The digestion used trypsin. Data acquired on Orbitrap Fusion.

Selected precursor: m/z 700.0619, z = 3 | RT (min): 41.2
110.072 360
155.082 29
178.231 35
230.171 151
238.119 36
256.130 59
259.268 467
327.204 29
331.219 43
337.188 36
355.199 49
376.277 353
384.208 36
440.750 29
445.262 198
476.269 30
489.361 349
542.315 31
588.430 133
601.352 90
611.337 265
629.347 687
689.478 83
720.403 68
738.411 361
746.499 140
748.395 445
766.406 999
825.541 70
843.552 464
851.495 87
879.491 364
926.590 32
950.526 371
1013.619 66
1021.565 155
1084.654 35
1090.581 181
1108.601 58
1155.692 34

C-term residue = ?
Lysine, K.

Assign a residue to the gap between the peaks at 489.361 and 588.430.
It works out to 99.069, which fits valine (V) (residue mass 99.068).

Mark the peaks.
376.277 = y1 | 489.361 = y2 | 588.430 = y3 | 689.478 = y4 | 746.499 = y5 | 843.552 = y6 | 331.219 = b1 | 445.262 = b2 | 542.315 = b3 | 629.347 = b4 | 766.406 = b5 | 879.491 = b6 | 950.526 = b7 | 1021.565 = b8 | 1108.601 = b9 | 825.541 = y6-H2O | 926.590 = y7-CH4SO | 1013.619 = y8-CH4SO | 1084.654 = y9-CH4SO | 1155.692 = y10-CH4SO | 601.352 = y10-H2O²⁺ | 611.337 = b4-H2O | 748.395 = b5-H2O | 1090.581 = b9-H2O | 738.411 = a5 | 851.495 = a6 | 155.082 = internal PG | 238.119 = internal PGT-H2O | 256.130 = internal PGT | 355.199 = internal PGTV | 110.072 = imm H | 230.171 = intact tag

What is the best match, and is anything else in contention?
[+229.1629]-TNPSHIAASM[+15.9949]PGTVIK[+229.1629]
Conf.: near certain
Lower-ranked matches: none found